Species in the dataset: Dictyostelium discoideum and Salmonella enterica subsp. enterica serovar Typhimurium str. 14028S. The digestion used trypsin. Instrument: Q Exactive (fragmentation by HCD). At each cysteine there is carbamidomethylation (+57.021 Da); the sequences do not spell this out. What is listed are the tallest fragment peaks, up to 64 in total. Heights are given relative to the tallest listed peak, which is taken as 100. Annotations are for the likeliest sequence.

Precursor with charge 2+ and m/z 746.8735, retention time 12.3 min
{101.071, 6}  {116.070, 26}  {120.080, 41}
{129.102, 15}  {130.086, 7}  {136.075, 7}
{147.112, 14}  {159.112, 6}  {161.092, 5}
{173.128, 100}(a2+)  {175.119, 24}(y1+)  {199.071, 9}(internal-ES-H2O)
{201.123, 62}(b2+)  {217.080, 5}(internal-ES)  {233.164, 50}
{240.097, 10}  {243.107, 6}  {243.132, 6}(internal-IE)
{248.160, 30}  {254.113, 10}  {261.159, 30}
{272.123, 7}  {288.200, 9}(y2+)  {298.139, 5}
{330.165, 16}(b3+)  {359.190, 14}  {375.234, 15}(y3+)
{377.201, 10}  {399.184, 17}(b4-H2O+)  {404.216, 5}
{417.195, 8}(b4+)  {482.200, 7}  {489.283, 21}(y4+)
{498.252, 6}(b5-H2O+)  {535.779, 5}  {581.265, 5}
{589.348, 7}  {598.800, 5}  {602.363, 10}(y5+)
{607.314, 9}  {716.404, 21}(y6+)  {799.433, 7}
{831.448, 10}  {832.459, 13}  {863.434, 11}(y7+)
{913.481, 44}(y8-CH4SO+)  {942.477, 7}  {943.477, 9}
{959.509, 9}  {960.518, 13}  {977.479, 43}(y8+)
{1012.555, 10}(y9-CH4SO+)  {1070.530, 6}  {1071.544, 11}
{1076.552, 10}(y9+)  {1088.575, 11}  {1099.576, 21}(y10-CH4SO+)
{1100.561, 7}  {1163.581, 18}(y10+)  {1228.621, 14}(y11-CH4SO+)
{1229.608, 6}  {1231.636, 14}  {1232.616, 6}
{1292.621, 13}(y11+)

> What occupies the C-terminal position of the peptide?
Arginine [R].

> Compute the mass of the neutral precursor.
That works out to 1491.732 Da: (m/z − 1.00728) × 2.

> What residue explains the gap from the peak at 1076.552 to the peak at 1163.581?
A gap of 87.029 fits serine (S), residue mass 87.032.

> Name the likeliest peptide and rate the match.
SIESVNM(ox)NLNSLR, firm, 99%

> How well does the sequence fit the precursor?
Calculated m/z: 746.8748; error: -1.8 ppm.

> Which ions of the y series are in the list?
y1, y2, y3, y4, y5, y6, y7, y8, y9, y10 and y11.

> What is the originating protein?
L-type lectin-like domain-containing protein (DDB_G0271968, Q8T2J5, Dictyostelium discoideum), residues 491 to 503.

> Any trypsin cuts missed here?
No site was missed.